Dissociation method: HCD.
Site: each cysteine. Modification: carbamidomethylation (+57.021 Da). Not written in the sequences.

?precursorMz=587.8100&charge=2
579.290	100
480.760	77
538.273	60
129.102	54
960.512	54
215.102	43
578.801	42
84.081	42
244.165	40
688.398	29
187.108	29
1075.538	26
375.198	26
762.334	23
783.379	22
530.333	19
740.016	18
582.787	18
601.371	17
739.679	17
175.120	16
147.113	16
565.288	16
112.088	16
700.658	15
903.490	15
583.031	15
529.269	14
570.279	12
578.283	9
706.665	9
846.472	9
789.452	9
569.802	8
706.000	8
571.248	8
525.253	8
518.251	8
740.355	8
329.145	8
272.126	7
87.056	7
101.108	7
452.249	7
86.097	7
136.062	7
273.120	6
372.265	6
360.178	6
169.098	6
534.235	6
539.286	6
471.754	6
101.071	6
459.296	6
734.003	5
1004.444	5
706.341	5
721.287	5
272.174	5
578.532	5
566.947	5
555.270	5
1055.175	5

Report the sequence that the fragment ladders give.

The precursor at m/z 587.8100 with charge 2+ has a neutral mass of 1173.605 Da.

Stepping through the y ions from the C-terminus, beginning from water plus a proton (19.018):
y1 147.113: +128.095 = K
y2 244.165: +97.052 = P
y3 372.265: +128.100 = K
y4 459.296: +87.031 = S
y5 530.333: +71.037 = A
y6 601.371: +71.038 = A
y7 688.398: +87.027 = S
y8 789.452: +101.054 = T
y9 846.472: +57.020 = G
y10 903.490: +57.018 = G
y11 960.512: +57.022 = G
y12 1075.538: +115.026 = D
Last y -> MH+ (whole peptide): 99.07 = V

Start at 1.007 (a proton) and follow the b series from the N-terminus:
b2 215.102: +214.095 = tentatively D + V, order unknown
b3 272.126: +57.024 = G
b4 329.145: +57.019 = G

Peptide match VDGGGTSAASKPK; calc. mass 1173.599 Da.

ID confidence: 99%
Fragment ions: 84.081 is K-NH3 immonium; 101.108 is K immonium; 129.102 is y1-H2O; 147.113 is y1; 187.108 is a2; 215.102 is b2; 244.165 is y2; 272.126 is b3; 273.120 is internal GGGT; 329.145 is b4; 372.265 is y3; 452.249 is y10++; 459.296 is y4; 471.754 is y11-H2O++; 480.760 is y11++; 529.269 is y12-H2O++; 530.333 is y5; 538.273 is y12++; 578.801 is parent-H2O++; 579.290 is parent-NH3++; 601.371 is y6; 688.398 is y7; 789.452 is y8; 846.472 is y9; 903.490 is y10; 960.512 is y11; 1075.538 is y12